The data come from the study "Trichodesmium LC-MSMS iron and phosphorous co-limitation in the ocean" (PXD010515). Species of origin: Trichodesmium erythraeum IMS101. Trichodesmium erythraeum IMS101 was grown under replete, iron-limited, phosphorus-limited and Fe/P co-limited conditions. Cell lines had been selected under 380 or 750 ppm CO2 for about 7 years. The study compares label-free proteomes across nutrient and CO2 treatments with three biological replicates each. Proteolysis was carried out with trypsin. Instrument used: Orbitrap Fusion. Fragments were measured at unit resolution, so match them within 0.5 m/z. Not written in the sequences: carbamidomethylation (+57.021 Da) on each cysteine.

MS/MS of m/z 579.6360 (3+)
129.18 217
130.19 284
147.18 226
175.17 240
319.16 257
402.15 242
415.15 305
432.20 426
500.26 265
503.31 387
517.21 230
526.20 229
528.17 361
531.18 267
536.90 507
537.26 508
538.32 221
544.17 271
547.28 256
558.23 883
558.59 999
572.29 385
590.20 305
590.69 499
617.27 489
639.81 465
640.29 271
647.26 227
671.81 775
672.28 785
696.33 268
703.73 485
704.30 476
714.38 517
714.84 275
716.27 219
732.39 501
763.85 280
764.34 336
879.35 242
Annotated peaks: y1 +K (147.18), y5 (558.59), y9++ (544.17), b9++ (517.21), b10++ +F (590.69), b11++ +L (647.26), b12++ +N (703.73), b14+++ +IA (531.18), y1-NH3 (130.19), b5-NH3 (547.28), a1 or y1-H2O (129.18)
Candidates: {"RRPGPSM[+15.9949]SM[+15.9949]FLNIAK": 0.90}
Modified residues: oxidation on M7 and oxidation on M9 | Elemental formula: C74H125N23O21S2 | Monoisotopic mass: 1735.8862 Da | Intensity explained: 26% | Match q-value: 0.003 | Protein match: Uncharacterized protein (Tery_3548, Q10YP0) | Stretches of unproven order: R1-S6, M7-M9, I13-A14